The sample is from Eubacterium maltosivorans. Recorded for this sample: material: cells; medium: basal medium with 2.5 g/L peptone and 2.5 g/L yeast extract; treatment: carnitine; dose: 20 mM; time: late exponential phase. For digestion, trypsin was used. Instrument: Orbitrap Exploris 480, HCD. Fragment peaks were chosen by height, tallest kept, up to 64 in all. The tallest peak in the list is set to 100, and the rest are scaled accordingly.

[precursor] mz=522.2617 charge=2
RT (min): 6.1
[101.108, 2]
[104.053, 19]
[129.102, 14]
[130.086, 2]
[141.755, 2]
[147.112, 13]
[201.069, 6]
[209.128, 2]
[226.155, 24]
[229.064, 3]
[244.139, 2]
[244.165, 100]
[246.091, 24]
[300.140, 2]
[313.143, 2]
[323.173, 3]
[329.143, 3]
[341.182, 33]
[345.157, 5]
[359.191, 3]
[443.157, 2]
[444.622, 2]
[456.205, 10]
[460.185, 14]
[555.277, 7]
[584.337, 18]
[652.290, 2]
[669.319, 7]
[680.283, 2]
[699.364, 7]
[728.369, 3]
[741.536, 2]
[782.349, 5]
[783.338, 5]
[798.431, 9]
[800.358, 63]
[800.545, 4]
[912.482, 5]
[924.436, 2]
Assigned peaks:
| m/z | ion |
|---|---|
| 147.112 | y1 |
| 244.165 | y2 |
| 359.191 | y3 |
| 584.337 | y5 |
| 699.364 | y6 |
| 798.431 | y7 |
| 912.482 | y8 |
| 246.091 | b2 |
| 345.157 | b3 |
| 460.185 | b4 |
| 800.358 | b7 |
| 129.102 | y1-H2O |
| 130.086 | y1-NH3 |
| 226.155 | y2-H2O |
| 341.182 | y3-H2O |
| 229.064 | b2-NH3 |
| 443.157 | b4-NH3 |
| 782.349 | b7-H2O |
| 783.338 | b7-NH3 |
| 329.143 | int. NVD |
| 456.205 | int. DPKD |
| 101.108 | K immonium |
| 104.053 | M immonium |
Likeliest peptide: MNVDPKDPK
Confidence: secure
PTMs: none
Chemical formula: C44H74N12O15S
Calculated monoisotopic mass: 1042.5117 Da
Matched intensity: 89%
Bonds covered: 7 of 8
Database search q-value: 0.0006
Organism: Eubacterium maltosivorans
Observed mass: 1042.509 Da